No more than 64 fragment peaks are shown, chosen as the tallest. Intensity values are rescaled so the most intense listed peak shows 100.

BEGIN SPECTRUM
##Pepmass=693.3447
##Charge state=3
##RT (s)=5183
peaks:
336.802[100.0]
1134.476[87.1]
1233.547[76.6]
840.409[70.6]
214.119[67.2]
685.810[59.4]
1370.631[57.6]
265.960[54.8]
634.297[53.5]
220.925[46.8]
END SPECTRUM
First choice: VNNAPVLHVNGDDVEAC[Carbamidomethyl]VR [90%]
Mods: carbamidomethylation on C17
Elemental formula: C86H140N28O30S
Monoisotopic mass: 2077.0011 Da
Precursor mass error: +5.4 ppm
Matched intensity: 70%
Cleavages seen: 6 of 18
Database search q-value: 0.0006
Protein match: 2-oxoglutarate dehydrogenase subunit, putative (Tc00.1047053510797.10, Q4CYI3)
Location: 440-458
Observed mass: 2077.012 Da
Residues the ladder does not order: V1-N2, N3-A4, P5-L7, N10-V14, E15-R19
Assigned peaks: 214.119 b2; 634.297 y5; 685.810 y12++; 840.409 y15++; 1134.476 y10; 1233.547 y11; 1370.631 y12

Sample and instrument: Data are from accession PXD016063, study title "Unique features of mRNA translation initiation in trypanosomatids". The study's record names Leishmania tarentolae and Trypanosoma cruzi strain CL Brener. Cleaved with trypsin. Data were collected on Q Exactive.